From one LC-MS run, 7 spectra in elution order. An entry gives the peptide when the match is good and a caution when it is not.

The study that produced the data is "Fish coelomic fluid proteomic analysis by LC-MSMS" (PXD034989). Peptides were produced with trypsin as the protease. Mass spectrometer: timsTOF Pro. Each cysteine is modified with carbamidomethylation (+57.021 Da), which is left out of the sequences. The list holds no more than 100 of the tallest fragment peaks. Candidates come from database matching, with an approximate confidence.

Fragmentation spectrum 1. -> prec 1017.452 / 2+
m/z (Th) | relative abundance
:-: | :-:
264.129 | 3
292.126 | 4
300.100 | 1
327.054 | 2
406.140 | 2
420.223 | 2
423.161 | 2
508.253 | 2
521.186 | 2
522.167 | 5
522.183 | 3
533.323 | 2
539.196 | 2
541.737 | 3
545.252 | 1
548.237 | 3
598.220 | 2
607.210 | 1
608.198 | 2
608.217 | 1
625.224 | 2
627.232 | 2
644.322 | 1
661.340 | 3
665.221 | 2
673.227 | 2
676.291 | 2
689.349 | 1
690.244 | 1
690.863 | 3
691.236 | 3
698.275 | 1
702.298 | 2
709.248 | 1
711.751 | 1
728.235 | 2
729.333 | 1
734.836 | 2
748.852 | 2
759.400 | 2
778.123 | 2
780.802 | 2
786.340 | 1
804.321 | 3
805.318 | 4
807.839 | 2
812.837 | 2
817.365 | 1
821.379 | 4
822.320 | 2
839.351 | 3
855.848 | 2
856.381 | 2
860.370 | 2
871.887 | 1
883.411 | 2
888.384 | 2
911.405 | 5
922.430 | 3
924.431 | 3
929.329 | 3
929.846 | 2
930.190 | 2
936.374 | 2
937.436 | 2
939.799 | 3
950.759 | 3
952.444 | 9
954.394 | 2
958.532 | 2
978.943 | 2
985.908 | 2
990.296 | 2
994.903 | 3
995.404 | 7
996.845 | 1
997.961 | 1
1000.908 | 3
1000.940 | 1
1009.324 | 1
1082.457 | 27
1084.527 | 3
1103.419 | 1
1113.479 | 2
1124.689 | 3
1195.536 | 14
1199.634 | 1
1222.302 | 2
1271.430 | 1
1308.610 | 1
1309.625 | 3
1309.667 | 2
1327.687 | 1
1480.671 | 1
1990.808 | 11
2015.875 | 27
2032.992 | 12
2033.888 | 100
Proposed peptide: QYMDSTLICTCEGASGIK
Estimated confidence: very strong
From protein: Fibronectin (LOC113044581, A0A6P6JME4)
Position in protein: 72-89
Interpreted peaks: a2 264.129, b2 292.126, b3-NH3 406.140, b3 423.161, y10^2 541.737, b5-H2O 607.210, b5-NH3 608.198, b5 625.224, y7-NH3 644.322, y7 661.340, b6-NH3 709.248, y14^2 748.852, y8 821.379, b7-NH3 822.320, b7 839.351, y16^2 871.887, y9 922.430, b8 952.444, y10 1082.457, y11 1195.536, y12 1308.610, precursor 2033.888

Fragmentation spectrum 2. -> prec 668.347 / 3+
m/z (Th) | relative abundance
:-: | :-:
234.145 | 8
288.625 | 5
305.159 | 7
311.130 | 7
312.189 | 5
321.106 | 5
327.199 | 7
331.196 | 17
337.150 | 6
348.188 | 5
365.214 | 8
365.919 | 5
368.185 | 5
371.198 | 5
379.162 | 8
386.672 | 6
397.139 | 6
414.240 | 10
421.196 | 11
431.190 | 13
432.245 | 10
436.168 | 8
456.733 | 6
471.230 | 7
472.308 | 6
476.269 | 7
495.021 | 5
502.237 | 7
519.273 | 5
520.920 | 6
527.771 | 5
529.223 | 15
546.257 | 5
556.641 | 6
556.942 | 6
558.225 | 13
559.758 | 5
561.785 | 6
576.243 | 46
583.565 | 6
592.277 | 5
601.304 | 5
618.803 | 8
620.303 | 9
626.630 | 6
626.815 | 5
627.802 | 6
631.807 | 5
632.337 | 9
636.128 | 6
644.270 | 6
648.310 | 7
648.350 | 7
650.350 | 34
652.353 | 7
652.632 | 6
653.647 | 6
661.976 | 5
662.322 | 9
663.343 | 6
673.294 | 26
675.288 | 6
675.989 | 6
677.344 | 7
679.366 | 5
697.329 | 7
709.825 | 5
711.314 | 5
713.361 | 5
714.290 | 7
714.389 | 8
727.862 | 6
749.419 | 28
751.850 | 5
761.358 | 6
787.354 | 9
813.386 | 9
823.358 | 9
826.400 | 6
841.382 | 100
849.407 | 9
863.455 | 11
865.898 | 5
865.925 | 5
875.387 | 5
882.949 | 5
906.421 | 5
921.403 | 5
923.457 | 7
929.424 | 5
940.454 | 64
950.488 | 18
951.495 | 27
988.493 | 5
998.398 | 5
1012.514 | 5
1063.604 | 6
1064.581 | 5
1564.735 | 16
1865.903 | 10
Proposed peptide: KTACDPPAVLSNVFATPSK
Estimated confidence: very strong
From protein: Complement component C7 (c7b, A0A6P6M1N7)
Position in protein: 616-634
Interpreted peaks: y2 234.145, b5^2 288.625, y3 331.196, b6^2 337.150, y4-H2O 414.240, b8^2 421.196, y4 432.245, b5-H2O 558.225, b11-H2O^2 561.785, b5 576.243, b12-H2O^2 618.803, b12^2 627.802, y6-H2O 632.337, y6 650.350, b6 673.294, b13^2 677.344, y14^2 714.389, y7 749.419, a8 813.386, b8 841.382, y8 863.455, b9 940.454, y9 950.488

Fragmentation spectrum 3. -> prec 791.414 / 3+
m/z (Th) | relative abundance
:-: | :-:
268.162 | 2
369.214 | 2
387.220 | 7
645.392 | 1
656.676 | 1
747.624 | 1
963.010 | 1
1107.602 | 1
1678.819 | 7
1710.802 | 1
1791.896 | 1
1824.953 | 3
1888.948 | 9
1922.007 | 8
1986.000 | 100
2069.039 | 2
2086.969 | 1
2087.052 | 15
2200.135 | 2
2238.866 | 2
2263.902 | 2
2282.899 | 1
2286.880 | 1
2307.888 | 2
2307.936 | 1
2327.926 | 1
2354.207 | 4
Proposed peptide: ATITPPLPEETDTM(+15.99)TLEQLKK
Estimated confidence: strong
Interpreted peaks: b3-H2O 268.162, b4-H2O 369.214, b4 387.220, y5 645.392, y9 1107.602, y14 1678.819, y15 1791.896, y16-CH4SO 1824.953, y16 1888.948, y17-CH4SO 1922.007, y17 1986.000, y18-H2O 2069.039, y18 2087.052, y19 2200.135

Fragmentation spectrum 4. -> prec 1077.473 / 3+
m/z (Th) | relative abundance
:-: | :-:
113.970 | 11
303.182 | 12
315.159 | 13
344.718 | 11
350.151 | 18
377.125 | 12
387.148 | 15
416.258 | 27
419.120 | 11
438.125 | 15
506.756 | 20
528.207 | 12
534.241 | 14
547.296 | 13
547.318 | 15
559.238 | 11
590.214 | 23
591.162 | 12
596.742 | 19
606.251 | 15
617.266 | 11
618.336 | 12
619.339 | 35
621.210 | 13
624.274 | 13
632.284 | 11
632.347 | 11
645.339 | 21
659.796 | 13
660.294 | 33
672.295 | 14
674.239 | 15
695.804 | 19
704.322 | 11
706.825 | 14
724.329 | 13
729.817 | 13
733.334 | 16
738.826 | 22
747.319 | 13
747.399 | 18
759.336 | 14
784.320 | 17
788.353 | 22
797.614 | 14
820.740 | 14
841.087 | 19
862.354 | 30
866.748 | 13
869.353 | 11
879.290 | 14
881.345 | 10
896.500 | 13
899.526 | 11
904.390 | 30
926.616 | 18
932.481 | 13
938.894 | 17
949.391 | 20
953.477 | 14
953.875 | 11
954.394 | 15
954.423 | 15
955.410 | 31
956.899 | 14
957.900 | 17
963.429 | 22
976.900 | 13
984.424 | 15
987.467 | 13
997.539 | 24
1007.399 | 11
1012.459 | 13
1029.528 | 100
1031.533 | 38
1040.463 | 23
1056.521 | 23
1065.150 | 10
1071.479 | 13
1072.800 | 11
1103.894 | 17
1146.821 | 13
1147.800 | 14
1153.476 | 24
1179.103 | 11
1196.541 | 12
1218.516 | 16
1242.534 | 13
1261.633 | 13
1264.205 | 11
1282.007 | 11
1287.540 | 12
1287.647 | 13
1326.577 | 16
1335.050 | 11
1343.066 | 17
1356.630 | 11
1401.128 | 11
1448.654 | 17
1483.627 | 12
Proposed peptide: QSTNTQSDYQGLTCAQEECPWQAMLQR
Estimated confidence: very strong
From protein: Venom prothrombin activator porpharin-D-like (LOC113046773, A0A6P6JV63)
Position in protein: 189-215
Interpreted peaks: y2 303.182, int QEE 387.148, y3 416.258, int EEC 419.120, y8-NH3^2 506.756, y4 547.296, y5 618.336, y10^2 659.796, b6 660.294, y11^2 724.329, b7 747.319, y12^2 788.353, b8 862.354, y7 932.481, y15^2 954.423, b9-H2O 1007.399, y8 1029.528, precursor-H2O^3 1071.479, b10 1153.476, y20^2 1242.534, y24-H2O^2 1448.654

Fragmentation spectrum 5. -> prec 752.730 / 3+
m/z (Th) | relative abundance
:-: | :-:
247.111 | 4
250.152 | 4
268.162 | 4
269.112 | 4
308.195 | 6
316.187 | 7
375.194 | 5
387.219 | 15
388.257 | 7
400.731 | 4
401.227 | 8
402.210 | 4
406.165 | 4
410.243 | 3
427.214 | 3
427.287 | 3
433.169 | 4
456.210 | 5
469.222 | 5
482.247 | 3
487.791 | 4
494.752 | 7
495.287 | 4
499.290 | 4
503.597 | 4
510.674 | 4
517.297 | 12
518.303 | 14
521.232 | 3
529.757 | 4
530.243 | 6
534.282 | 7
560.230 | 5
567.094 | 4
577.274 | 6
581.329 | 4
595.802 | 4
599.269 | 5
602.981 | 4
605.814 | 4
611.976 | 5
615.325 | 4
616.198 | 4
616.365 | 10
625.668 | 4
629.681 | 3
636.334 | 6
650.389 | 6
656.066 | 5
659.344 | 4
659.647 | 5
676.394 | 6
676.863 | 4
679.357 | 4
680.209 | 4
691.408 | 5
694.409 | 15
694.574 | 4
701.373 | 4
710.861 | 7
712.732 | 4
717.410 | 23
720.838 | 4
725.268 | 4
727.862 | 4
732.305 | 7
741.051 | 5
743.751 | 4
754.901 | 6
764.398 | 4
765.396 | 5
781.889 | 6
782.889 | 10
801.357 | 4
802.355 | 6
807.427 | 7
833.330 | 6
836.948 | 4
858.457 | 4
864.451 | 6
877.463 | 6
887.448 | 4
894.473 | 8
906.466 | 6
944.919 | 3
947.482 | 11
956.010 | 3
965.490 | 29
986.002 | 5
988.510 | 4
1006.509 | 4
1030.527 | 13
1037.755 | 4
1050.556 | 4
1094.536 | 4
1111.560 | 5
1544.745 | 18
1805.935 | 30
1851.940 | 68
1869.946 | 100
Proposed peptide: ATITPPLPEEIETM(+15.99)TVEQLK
Estimated confidence: very strong
From protein: Vitellogenin-like (LOC113039913, A0A6P6J7D4)
Position in protein: 818-837
Interpreted peaks: y4-H2O^2 250.152, b3-H2O 268.162, int PPL 308.195, int TIT 316.187, b4 387.219, y3 388.257, y4-H2O 499.290, y4 517.297, b6 581.329, y10-NH3^2 595.802, y5 616.365, b7-H2O 676.394, b7 694.409, y6 717.410, y13^2 781.889, y7 864.451, y8-H2O 947.482, y8 965.490, y17^2 986.002, y9 1094.536, y13-H2O 1544.745, y16-H2O 1851.940, y16 1869.946

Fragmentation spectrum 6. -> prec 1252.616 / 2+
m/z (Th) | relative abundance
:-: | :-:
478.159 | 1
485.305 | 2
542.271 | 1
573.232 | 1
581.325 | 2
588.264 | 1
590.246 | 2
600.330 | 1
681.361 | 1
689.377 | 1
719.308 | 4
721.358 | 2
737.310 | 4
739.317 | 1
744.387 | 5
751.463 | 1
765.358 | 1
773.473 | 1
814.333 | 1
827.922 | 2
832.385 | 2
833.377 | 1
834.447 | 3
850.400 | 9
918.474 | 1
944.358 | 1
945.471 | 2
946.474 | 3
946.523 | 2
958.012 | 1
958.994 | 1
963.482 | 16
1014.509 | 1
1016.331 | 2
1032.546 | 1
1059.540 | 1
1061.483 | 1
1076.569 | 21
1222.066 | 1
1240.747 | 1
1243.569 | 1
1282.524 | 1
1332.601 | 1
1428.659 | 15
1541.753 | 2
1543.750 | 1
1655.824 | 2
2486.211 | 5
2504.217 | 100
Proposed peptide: EELSMFILLPNETQDGSDPLQK
Estimated confidence: strong
From protein: Leukocyte elastase inhibitor (LOC113120923, A0A6P6RP84)
Position in protein: 224-245
Interpreted peaks: y4 485.305, b5 590.246, y5 600.330, b6-H2O 719.308, b6 737.310, y7 744.387, y15^2 827.922, b7-H2O 832.385, b7 850.400, b8-H2O 945.471, y17^2 958.012, b8 963.482, y18-H2O^2 1014.509, b9 1076.569, y13 1428.659, y14 1541.753, precursor 2504.217

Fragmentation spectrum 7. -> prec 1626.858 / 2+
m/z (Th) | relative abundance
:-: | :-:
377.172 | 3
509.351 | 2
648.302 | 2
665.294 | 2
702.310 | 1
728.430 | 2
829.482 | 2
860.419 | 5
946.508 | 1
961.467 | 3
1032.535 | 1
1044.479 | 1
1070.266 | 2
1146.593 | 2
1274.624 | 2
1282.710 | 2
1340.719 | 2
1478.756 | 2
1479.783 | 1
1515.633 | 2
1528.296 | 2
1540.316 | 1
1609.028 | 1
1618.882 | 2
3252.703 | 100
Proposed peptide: VVVPLGYTDPQLGQDIALVELATPVTWSDR
Estimated confidence: weak
Interpreted peaks: y3 377.172, b7 728.430, b8 829.482, y7 860.419, y8 961.467, y21-NH3^2 1146.593, y11 1274.624, b12 1282.710, precursor 3252.703